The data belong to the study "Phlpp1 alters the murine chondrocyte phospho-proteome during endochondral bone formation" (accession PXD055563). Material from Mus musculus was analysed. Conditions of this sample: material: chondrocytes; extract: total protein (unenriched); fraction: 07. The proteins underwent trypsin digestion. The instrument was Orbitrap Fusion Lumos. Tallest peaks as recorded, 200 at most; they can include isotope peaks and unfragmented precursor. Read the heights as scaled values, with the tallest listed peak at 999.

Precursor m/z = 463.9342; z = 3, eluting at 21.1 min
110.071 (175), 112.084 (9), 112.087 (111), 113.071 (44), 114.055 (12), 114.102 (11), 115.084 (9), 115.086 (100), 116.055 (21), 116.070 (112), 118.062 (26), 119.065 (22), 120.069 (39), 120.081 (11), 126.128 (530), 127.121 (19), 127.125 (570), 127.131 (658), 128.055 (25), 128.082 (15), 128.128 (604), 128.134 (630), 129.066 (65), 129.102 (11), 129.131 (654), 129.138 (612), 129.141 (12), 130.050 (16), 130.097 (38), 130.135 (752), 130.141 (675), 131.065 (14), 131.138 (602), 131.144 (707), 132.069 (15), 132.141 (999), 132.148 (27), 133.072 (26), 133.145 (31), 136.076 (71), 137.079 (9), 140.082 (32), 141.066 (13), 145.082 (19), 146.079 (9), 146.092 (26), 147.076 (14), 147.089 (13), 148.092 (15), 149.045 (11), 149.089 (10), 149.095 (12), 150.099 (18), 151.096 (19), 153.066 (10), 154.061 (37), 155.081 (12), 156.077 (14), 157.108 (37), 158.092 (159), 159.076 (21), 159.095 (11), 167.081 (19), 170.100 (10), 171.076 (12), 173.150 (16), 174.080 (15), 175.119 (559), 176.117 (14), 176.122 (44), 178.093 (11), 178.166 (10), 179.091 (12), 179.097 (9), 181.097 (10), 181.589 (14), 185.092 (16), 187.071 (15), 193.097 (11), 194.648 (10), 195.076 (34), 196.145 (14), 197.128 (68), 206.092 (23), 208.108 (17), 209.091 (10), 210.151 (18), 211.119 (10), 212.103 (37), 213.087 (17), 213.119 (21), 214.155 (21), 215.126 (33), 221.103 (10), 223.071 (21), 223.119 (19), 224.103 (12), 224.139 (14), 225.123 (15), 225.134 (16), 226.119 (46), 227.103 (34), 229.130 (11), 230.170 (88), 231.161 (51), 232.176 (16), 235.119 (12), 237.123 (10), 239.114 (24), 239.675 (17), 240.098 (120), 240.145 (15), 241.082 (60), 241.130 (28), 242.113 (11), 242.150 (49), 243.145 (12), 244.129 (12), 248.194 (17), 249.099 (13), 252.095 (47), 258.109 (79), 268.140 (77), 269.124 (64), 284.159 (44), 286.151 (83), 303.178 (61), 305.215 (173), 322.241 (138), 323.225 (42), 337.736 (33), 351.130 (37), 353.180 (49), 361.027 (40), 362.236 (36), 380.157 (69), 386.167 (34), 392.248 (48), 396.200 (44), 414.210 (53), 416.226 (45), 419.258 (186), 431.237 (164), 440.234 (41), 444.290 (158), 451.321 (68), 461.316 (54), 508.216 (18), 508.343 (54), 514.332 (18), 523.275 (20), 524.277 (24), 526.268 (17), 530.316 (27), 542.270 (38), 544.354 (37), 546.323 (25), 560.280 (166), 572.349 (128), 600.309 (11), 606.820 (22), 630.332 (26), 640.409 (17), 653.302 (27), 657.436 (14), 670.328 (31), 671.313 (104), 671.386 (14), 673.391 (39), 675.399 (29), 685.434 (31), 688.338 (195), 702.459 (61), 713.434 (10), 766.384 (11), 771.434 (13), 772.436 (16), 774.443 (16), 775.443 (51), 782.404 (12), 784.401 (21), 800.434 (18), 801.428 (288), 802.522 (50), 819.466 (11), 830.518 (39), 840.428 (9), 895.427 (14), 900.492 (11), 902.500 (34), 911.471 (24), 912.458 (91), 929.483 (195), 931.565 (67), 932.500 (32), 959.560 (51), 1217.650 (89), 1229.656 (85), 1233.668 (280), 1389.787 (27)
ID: [+304.2071]-RQLQEQQR (near certain, 99%)
Modifications: a TMTpro tag on the N-terminus; Chemical formula: C51[13C]7H101N19[15N]2O18; Backbone bonds with an ion: 7 of 7; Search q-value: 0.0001; Protein's organism: Mus musculus; Order not fixed by the main ion series: none
Peak annotations:
112.09: imm. R-NH3
126.13: tag reporter
127.12: tag reporter
127.13: tag reporter
127.13: tag reporter
128.13: tag reporter
128.13: tag reporter
129.13: tag reporter
129.14: tag reporter
129.14: tag reporter
130.14: tag reporter
130.14: tag reporter
131.14: tag reporter
131.14: tag reporter
132.14: tag reporter
132.15: tag reporter
133.15: tag reporter
157.11: y1-H2O
158.09: y1-NH3
159.10: y1-NH3 isotope
175.12: y1
176.12: y1 isotope
231.16: b1 2+
286.15: y2-NH3
303.18: y2
305.22: cleaved tag
386.17: int. QEQ
414.21: y3-NH3
431.24: y3
461.32: b1
542.27: y4-H2O
560.28: y4
572.35: b2-NH3
670.33: y5-H2O
671.31: y5-NH3
685.43: b3-NH3
688.34: y5
702.46: b3
784.40: y6-NH3
801.43: y6
802.52: a4
830.52: b4
911.47: y7-H2O
912.46: y7-NH3
929.48: y7
931.57: a5
959.56: b5
1389.79: precursor